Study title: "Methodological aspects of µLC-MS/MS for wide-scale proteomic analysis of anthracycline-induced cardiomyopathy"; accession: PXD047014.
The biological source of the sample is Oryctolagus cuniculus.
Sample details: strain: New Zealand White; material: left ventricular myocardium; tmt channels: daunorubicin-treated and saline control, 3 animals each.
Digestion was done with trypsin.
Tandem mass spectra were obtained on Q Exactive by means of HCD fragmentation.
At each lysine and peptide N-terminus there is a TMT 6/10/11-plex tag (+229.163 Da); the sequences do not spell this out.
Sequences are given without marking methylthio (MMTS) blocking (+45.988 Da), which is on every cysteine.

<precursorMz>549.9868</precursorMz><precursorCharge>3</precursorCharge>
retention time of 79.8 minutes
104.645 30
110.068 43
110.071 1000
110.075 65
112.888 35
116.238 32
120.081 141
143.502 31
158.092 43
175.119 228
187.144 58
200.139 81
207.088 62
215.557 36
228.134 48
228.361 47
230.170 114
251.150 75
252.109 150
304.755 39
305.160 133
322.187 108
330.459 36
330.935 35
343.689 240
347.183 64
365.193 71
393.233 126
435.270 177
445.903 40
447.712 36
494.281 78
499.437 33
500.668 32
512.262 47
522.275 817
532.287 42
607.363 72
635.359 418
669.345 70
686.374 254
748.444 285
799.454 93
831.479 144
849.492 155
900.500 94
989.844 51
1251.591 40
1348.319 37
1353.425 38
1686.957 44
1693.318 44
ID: YEILTIHNLFR (confidence 99%)
PTMs: only the fixed ones; Molecular formula: C75[13C]4H123N18[15N]O19; Monoisotopic mass: 1646.9347 Da; Bond coverage: 9 of 10; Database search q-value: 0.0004; Residues the ladder does not order: H7-N8
Annotation:
  175.119 y1
  322.187 y2
  435.270 y3
  686.374 y5
  343.689 y5 2+
  799.454 y6
  900.500 y7
  393.233 b1
  522.275 b2
  635.359 b3
  748.444 b4
  849.492 b5
  158.092 y1-NH3
  305.160 y2-NH3
  532.287 y4-NH3
  669.345 y5-NH3
  831.479 b5-H2O
  494.281 a2
  607.363 a3
  200.139 int. NL-CO
  228.134 int. NL
  251.150 int. IH
  252.109 int. HN
  365.193 int. IHN
  512.262 int. HNLF
  110.071 Imm-H
  120.081 Imm-F
  230.170 cleaved tag